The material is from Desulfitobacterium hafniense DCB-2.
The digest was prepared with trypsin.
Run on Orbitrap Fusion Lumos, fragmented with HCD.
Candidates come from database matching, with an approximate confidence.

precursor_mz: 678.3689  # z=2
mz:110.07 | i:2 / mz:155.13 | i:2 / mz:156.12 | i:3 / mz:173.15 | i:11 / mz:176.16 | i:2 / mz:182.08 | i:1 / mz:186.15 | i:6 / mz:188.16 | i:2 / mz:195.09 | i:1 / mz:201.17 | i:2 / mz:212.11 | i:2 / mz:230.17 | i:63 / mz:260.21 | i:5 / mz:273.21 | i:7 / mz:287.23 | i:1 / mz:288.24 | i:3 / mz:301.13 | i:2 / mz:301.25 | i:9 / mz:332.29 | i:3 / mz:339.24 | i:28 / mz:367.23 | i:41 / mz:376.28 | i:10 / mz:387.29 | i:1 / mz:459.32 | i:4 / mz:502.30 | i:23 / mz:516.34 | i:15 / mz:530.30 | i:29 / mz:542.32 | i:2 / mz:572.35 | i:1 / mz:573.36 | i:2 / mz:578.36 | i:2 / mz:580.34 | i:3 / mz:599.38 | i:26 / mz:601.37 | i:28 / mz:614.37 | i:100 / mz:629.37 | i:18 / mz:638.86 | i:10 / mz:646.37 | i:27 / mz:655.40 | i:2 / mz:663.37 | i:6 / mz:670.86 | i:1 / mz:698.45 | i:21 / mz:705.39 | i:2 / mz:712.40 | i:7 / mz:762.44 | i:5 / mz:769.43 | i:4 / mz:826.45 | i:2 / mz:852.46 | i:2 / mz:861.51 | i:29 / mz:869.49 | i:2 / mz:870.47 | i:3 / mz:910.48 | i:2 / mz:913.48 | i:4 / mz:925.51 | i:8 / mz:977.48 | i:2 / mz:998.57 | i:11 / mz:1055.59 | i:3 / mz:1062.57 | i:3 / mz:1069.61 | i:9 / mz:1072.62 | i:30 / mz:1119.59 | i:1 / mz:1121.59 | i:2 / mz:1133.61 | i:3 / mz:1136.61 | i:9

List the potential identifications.
(tmt)-HYVM(ox)GM(ox)K(tmt)
Match confidence: near certain, 99%
Not ruled out: none

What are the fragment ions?
110.07 [immonium H]; 230.17 [whole tag]; 339.24 [a1]; 367.23 [b1]; 376.28 [y1]; 459.32 [y2-CH4SO]; 502.30 [a2]; 516.34 [y3-CH4SO]; 530.30 [b2]; 580.34 [y3]; 601.37 [a3]; 629.37 [b3]; 646.37 [prec-CH4SO(2+)]; 663.37 [y4-CH4SO]; 712.40 [b4-CH4SO]; 762.44 [y5-CH4SO]; 769.43 [b5-CH4SO]; 826.45 [y5]; 925.51 [y6-CH4SO]